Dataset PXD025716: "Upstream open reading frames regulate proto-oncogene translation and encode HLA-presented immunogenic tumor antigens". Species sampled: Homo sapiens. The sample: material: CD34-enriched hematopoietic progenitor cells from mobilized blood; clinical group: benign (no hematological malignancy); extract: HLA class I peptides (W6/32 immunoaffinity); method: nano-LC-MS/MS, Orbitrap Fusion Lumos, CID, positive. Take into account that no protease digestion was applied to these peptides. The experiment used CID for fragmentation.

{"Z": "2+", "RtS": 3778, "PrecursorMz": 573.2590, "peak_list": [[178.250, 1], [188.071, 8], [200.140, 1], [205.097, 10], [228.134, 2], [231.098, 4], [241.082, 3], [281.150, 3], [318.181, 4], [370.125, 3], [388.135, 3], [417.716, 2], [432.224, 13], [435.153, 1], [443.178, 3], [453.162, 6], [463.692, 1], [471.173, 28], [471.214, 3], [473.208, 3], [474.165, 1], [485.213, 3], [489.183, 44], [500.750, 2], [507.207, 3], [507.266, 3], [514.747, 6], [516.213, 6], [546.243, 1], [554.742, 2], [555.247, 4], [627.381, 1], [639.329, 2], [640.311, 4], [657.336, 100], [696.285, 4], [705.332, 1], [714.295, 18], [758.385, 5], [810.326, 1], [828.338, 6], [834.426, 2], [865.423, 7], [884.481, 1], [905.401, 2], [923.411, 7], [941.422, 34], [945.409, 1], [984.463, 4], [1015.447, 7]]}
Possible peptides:
  EEETPGANLW - 99%
PTMs: none
Calculated monoisotopic mass: 1144.5037 Da
Explained intensity: 76%
Backbone bonds with an ion: 5 of 9
Neutral mass: 1144.503 Da
Order not shown by the fragments: P5-A7
Matched peaks: 657.336: y6, 489.183: b4, 941.422: b9, 471.173: b4-H2O, 714.295: b7, 432.224: y3, 205.097: y1, 923.411: b9-H2O, 828.338: b8, 758.385: y7, 696.285: b7-H2O, 318.181: y2, 640.311: y6-NH3, 231.098: a2, 388.135: b3, 370.125: b3-H2O, 241.082: b2-H2O, 228.134: int NL, 810.326: b8-H2O, 200.140: int NL-CO